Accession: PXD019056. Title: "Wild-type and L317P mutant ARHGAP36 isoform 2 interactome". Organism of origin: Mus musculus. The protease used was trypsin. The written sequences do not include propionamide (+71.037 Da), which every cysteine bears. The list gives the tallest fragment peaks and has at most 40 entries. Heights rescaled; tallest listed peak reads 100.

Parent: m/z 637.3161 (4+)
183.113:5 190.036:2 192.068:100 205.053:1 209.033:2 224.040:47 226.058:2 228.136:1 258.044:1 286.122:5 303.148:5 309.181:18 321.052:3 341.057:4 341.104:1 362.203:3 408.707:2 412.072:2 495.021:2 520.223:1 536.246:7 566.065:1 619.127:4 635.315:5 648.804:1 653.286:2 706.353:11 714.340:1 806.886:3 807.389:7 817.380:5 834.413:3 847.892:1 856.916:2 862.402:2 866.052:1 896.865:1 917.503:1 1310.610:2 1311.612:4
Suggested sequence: CKPVN(deam)TFVHESLADVQAVCSQK, probability 80%; another sequence or form, probability 20%
Neutral mass: 2545.235 Da
Peak labels:
b_2-NH3	286.122
b_2	303.148
y_3	362.203
y_7-H2O^2	408.707
y_4	536.246
y_5	635.315
b_11-H2O^2	648.804
y_6	706.353
b_12^2	714.340
b_14^2	807.389
y_7-NH3	817.380
y_7	834.413
b_15^2	856.916
b_7	862.402